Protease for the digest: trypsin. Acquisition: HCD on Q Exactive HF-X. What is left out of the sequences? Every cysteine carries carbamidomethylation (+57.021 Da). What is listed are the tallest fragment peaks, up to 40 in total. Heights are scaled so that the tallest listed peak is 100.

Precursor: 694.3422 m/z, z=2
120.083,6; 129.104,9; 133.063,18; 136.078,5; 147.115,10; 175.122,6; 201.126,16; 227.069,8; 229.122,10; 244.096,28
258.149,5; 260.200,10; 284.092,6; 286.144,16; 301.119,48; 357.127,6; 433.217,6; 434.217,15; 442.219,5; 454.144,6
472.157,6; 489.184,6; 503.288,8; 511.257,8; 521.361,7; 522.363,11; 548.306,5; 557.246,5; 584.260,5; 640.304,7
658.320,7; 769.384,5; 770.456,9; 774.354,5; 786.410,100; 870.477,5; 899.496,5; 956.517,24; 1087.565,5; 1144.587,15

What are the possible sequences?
{"DQGMGIPADNLEK": "very strong, 99%"}

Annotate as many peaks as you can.
y1-H2O at 129.104, y1 at 147.115, b2-NH3 at 227.069, b2 at 244.096, y2-H2O at 258.149, b3-NH3 at 284.092, b3 at 301.119, b5-NH3 at 472.157, b5 at 489.184, y4 at 503.288, internal PADNL at 511.257, b6-H2O at 584.260, internal PADNLE at 640.304, y7-NH3 at 769.384, y7 at 786.410, y8 at 899.496, y9 at 956.517, y10 at 1087.565, y11 at 1144.587

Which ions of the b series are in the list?
b2, b3 and b5.

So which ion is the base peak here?
The ion at m/z 786.410 is y7, corresponding to the last 7 residues (PADNLEK), charge 1+.

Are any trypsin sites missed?
Count: 0.